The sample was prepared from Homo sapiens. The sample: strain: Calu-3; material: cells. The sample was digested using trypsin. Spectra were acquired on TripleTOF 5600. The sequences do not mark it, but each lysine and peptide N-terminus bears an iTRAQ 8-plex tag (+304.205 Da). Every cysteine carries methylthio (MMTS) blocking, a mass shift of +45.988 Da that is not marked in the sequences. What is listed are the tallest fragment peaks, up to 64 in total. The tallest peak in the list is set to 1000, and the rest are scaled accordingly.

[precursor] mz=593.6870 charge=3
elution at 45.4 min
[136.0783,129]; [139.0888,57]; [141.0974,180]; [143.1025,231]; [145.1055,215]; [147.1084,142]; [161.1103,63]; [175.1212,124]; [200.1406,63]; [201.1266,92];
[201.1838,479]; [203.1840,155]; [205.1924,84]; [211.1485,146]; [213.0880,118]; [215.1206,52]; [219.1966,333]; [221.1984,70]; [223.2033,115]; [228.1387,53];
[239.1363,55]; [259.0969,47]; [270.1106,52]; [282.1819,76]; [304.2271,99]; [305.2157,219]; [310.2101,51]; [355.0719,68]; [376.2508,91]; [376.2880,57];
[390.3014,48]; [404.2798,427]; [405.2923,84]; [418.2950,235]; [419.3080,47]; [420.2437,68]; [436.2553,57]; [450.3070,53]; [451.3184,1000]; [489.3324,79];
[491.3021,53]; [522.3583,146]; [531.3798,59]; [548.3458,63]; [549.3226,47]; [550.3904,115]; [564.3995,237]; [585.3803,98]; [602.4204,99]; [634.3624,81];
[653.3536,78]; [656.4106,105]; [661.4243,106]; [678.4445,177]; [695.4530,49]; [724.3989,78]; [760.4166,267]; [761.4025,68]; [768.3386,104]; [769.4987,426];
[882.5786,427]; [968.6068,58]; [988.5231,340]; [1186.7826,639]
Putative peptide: VSGPDLDLNLK 99%
Mods: only the fixed ones | Formula: C65[13C]14H135N19[15N]2O24 | Precursor mass error: -0.4 ppm | From protein: Neuroblast differentiation-associated protein AHNAK (AHNAK, Q09666) | Location: 5297-5307 | Species: Homo sapiens | Stretches of unproven order: S2-D5, L6-D7
Annotation:
[136.0783,129] <unknown>; [139.0888,57] <unknown>; [141.0974,180] <unknown>; [143.1025,231] <unknown>; [145.1055,215] <unknown>; [147.1084,142] <unknown>; [161.1103,63] <unknown>; [175.1212,124] <unknown>; [200.1406,63] <unknown>; [201.1266,92] <unknown>;
[201.1838,479] <unknown>; [203.1840,155] <unknown>; [205.1924,84] <unknown>; [211.1485,146] <unknown>; [213.0880,118] <unknown>; [215.1206,52] <unknown>; [219.1966,333] <unknown>; [221.1984,70] <unknown>; [223.2033,115] <unknown>; [228.1387,53] <unknown>;
[239.1363,55] <unknown>; [259.0969,47] <unknown>; [270.1106,52] <int(GPD)>; [282.1819,76] <unknown>; [304.2271,99] <unknown>; [305.2157,219] <unknown>; [310.2101,51] <unknown>; [355.0719,68] <unknown>; [376.2508,91] <unknown>; [376.2880,57] <a1>;
[390.3014,48] <unknown>; [404.2798,427] <b1>; [405.2923,84] <unknown>; [418.2950,235] <unknown>; [419.3080,47] <unknown>; [420.2437,68] <unknown>; [436.2553,57] <unknown>; [450.3070,53] <unknown>; [451.3184,1000] <y1>; [489.3324,79] <unknown>;
[491.3021,53] <unknown>; [522.3583,146] <unknown>; [531.3798,59] <unknown>; [548.3458,63] <unknown>; [549.3226,47] <unknown>; [550.3904,115] <unknown>; [564.3995,237] <y2>; [585.3803,98] <unknown>; [602.4204,99] <unknown>; [634.3624,81] <unknown>;
[653.3536,78] <unknown>; [656.4106,105] <unknown>; [661.4243,106] <y3-NH3>; [678.4445,177] <y3>; [695.4530,49] <unknown>; [724.3989,78] <unknown>; [760.4166,267] <b5>; [761.4025,68] <unknown>; [768.3386,104] <unknown>; [769.4987,426] <unknown>;
[882.5786,427] <unknown>; [968.6068,58] <unknown>; [988.5231,340] <b7>; [1186.7826,639] <unknown>